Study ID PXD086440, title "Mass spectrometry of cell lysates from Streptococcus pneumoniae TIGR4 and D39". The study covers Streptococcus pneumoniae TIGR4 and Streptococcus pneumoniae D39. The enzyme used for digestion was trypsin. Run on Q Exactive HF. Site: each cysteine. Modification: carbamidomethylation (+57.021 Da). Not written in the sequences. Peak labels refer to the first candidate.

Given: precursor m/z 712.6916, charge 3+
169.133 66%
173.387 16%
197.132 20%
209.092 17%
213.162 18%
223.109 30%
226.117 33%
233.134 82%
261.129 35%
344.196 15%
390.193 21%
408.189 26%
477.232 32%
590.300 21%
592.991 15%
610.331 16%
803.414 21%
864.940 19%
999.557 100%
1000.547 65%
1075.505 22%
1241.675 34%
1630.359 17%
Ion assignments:
233.13 a2
261.13 b2
344.20 b3-CH4SO
390.19 y4
408.19 b3
477.23 y5
803.41 y8
864.94 y17^2
999.56 y10
1241.68 y12
Candidates:
1. M(ox)LFSGDEVNKPVNVLSGGEK (90%)
Formula: C92H150N24O32S; Error: -1.8 ppm; Matched intensity: 52%; Bond coverage: 7 of 19; Order not fixed by the main ion series: M1-L2, S4-V8, N9-K10, P11-V12, N13-L15, G17-K20